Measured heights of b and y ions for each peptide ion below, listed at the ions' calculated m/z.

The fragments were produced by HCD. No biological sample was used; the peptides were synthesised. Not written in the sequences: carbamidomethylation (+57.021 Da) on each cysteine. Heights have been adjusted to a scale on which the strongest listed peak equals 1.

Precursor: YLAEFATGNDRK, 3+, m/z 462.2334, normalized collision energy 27
147.113,0.01 "y1";
152.111,0.01 "y2 2+";
277.155,0.17 "b2";
295.156,0.01 "y5 2+";
303.214,0.08 "y2";
345.680,0.06 "y6 2+";
348.192,0.01 "b3";
381.199,0.06 "y7 2+";
418.241,0.01 "y3";
454.733,0.31 "y8 2+";
477.234,0.01 "b4";
519.254,0.16 "y9 2+";
532.284,0.03 "y4";
554.773,1.00 "y10 2+";
589.305,0.20 "y5";
611.315,0.28 "y11 2+";
624.303,0.01 "b5";
690.353,0.27 "y6";
695.340,0.01 "b6";
761.390,0.20 "y7";
908.458,0.14 "y8";
1037.501,0.02 "y9";
1108.538,0.01 "y10"

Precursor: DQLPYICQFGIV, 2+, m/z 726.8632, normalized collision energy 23
118.086,0.05 "y1";
231.170,0.14 "y2";
244.093,1.00 "b2";
357.177,0.74 "b3";
617.293,0.29 "b5";
723.349,0.67 "y6";
730.377,0.82 "b6";
836.433,0.19 "y7";
1096.550,0.61 "y9";
1165.535,0.22 "b9";
1222.556,0.65 "b10";
1335.640,0.18 "b11"

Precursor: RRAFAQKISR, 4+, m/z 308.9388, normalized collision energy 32
157.108,0.14 "b2 2+";
175.119,0.46 "y1";
192.627,0.11 "b3 2+";
244.142,0.04 "b6 3+";
252.169,0.29 "y4 2+";
262.151,1.00 "y2";
266.161,0.21 "b4 2+";
301.680,0.21 "b5 2+";
351.716,0.26 "y6 2+";
365.709,0.23 "b6 2+";
375.235,0.59 "y3";
384.247,0.02 "b3";
429.756,0.10 "b7 2+";
486.299,0.13 "b8 2+";
503.330,0.12 "y4";
531.315,0.09 "b4";
602.352,0.10 "b5";
730.411,0.02 "b6"

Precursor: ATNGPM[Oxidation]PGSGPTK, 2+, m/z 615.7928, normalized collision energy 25
147.113,0.06 "y1";
173.092,0.11 "b2";
248.160,0.01 "y2";
287.135,0.06 "b3";
344.156,0.20 "b4";
345.213,0.05 "y3";
402.235,0.14 "y4";
441.209,0.01 "b5";
444.218,0.23 "y9 2+";
472.729,0.23 "y10 2+";
489.267,0.05 "y5";
529.750,1.00 "y11 2+";
546.288,0.03 "y6";
580.274,0.16 "y12 2+";
588.245,0.19 "b6";
643.341,0.80 "y7";
742.319,0.02 "b8";
790.376,0.03 "y8";
829.351,0.03 "b9";
887.429,0.40 "y9";
944.451,0.44 "y10";
1058.494,0.14 "y11";
1084.473,0.03 "b12"

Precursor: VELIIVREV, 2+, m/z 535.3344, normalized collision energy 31
118.086,0.06 "y1";
229.118,0.90 "b2";
308.195,0.03 "y5 2+";
342.202,0.32 "b3";
403.230,0.13 "y3";
455.286,0.05 "b4";
502.298,0.30 "y4";
615.382,1.00 "y5";
728.466,0.69 "y6";
841.551,0.81 "y7";
952.583,0.05 "b8";
970.593,0.16 "y8"

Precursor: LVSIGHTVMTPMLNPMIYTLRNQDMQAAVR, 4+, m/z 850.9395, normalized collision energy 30
175.119,0.12 "y1";
213.160,0.11 "b2";
300.192,0.02 "b3";
560.295,0.02 "y14 3+";
568.810,0.08 "b11 2+";
594.799,0.03 "y10 2+";
607.356,0.05 "b6";
636.326,0.06 "y16 3+";
651.341,0.05 "y11 2+";
675.361,0.21 "y6";
701.865,0.07 "y12 2+";
708.404,0.07 "b7";
783.396,0.37 "y13 2+";
788.066,0.02 "y20 3+";
790.388,0.04 "y7";
796.420,0.02 "b15 2+";
807.472,0.08 "b8";
828.437,0.02 "b22 3+";
839.938,0.35 "y14 2+";
898.451,0.03 "y23 3+";
905.459,0.19 "y15 2+";
938.513,0.08 "b9";
953.985,1.00 "y16 2+";
1011.006,0.37 "y17 2+";
1032.489,0.06 "y9";
1039.560,0.17 "b10";
1050.538,0.02 "b19 2+";
1067.548,0.19 "y18 2+";
1133.069,0.06 "y19 2+";
1181.595,0.14 "y20 2+";
1267.654,0.11 "b12";
1297.639,0.04 "y22 2+";
1380.738,0.02 "b13";
1397.697,0.02 "y24 2+";
1494.737,0.03 "y26 2+";
1494.781,0.03 "b14"

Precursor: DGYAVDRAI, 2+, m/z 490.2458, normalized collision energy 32
132.102,0.05 "y1";
173.056,0.09 "b2";
203.139,0.02 "y2";
336.119,0.12 "b3";
359.240,0.13 "y3";
407.156,0.04 "b4";
474.267,0.36 "y4";
573.336,0.67 "y5";
644.373,1.00 "y6";
777.353,0.02 "b7";
807.436,0.12 "y7";
848.390,0.02 "b8";
864.457,0.04 "y8"

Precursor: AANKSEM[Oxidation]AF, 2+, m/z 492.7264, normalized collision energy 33
143.081,0.37 "b2";
166.086,1.00 "y1";
237.123,0.33 "y2";
374.668,0.10 "b7 2+";
384.159,0.10 "y3";
601.294,0.23 "b6";
748.329,0.28 "b7";
819.367,0.11 "b8";
842.371,0.27 "y7";
913.408,0.11 "y8"

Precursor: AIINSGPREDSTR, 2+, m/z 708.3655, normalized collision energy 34
175.119,0.42 "y1";
185.128,0.37 "b2";
276.167,0.05 "y2";
298.213,0.09 "b3";
363.199,1.00 "y3";
412.255,0.03 "b4";
430.715,0.05 "y7 2+";
459.225,0.08 "y8 2+";
478.226,0.15 "y4";
499.287,0.03 "b5";
502.741,0.11 "y9 2+";
559.763,0.06 "y10 2+";
607.268,0.06 "y5";
616.305,0.16 "y11 2+";
672.847,0.03 "y12 2+";
809.463,0.03 "b8";
917.444,0.02 "y8";
938.505,0.04 "b9";
1004.476,0.01 "y9";
1053.532,0.60 "b10";
1118.518,0.03 "y10";
1140.564,0.03 "b11";
1231.603,0.01 "y11";
1241.612,0.09 "b12"